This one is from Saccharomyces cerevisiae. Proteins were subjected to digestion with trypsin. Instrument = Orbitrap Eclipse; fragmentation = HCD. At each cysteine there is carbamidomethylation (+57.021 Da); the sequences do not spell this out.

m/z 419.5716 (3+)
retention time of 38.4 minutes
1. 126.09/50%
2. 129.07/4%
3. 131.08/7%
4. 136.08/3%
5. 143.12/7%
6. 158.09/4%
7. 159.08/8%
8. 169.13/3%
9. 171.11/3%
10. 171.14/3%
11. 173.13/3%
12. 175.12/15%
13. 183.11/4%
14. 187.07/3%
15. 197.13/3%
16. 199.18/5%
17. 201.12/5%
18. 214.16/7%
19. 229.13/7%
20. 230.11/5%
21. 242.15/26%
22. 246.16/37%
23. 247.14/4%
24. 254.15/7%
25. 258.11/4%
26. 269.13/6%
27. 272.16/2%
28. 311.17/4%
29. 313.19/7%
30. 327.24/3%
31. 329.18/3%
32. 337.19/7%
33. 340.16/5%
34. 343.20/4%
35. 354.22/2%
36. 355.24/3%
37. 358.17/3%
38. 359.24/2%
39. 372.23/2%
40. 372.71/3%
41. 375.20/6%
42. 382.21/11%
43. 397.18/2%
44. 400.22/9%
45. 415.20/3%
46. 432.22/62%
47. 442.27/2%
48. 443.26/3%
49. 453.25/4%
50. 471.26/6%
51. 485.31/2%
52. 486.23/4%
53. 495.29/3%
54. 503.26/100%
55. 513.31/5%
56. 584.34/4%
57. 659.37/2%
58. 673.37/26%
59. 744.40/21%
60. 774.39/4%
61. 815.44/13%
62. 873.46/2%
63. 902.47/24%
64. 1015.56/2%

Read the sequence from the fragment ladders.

In neutral form, the 3+ precursor at m/z 419.5716 has a mass of 1255.693 Da.

y series, C-terminal end first, starting from the mass of water plus a proton (19.018):
y1 175.12: +156.10 = R
y2 246.16: +71.04 = A
y3 375.20: +129.04 = E
y4 432.22: +57.02 = G
y5 503.26: +71.04 = A
y ion 673.37: +170.11 = a mass that would fit A + V, or G + L/I
y ion 744.40: +71.03 = A
y ion 815.44: +71.04 = A
y ion 902.47: +87.03 = S
y ion 1015.56: +113.09 = L/I
Remaining mass between the last y ion and MH+: 241.14 = a mass that would fit L/I + Q

We read the b series from the N-terminus, starting from a proton (1.007):
b ion 129.07: +128.06 = a mass that would fit Q, or A + G
b ion 242.15: +113.08 = L/I
b ion 355.24: +113.09 = L/I
b ion 442.27: +87.03 = S
b ion 513.31: +71.04 = A
b ion 584.34: +71.03 = A

Sequence with mass gaps: <gap 128.06>LLSAA<gap 170.11>AGEAR. Leu and Ile weigh the same, so both are written L.

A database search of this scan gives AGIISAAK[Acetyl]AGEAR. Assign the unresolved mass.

- AG: calculated 128.059, observed 128.06
- K[Acetyl]: calculated 170.106, observed 170.11
Peptide mass: 1255.688 Da (calculated).

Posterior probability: 99%
Identified fragments: 126.09 [imm(K(ac)-NH3)] | 129.07 [b(2)+] | 131.08 [internal-SA-CO] | 143.12 [imm(K(ac))] | 158.09 [y(1)-NH3+] | 159.08 [internal-SA] | 171.11 [internal-GI] | 173.13 [internal-IS-CO] | 175.12 [y(1)+] | 183.11 [internal-IS-H2O] | 187.07 [internal-GE] | 201.12 [internal-IS] | 214.16 [a(3)+] | 229.13 [y(2)-NH3+] | 230.11 [internal-SAA] | 242.15 [b(3)+] | 246.16 [y(2)+] | 254.15 [internal-ISA-H2O] | 258.11 [internal-AGE] | 272.16 [internal-ISA] | 313.19 [internal-AAK[Acetyl]] | 327.24 [a(4)+] | 337.19 [y(6)++] | 343.20 [internal-ISAA] | 355.24 [b(4)+] | 358.17 [y(3)-NH3+] | 372.71 [y(7)++] | 375.20 [y(3)+] | 400.22 [internal-SAAK[Acetyl]] | 415.20 [y(4)-NH3+] | 432.22 [y(4)+] | 442.27 [b(5)+] | 485.31 [a(6)+] | 486.23 [y(5)-NH3+] | 495.29 [b(6)-H2O+] | 503.26 [y(5)+] | 513.31 [b(6)+] | 584.34 [b(7)+] | 673.37 [y(6)+] | 744.40 [y(7)+] | 815.44 [y(8)+] | 902.47 [y(9)+] | 1015.56 [y(10)+]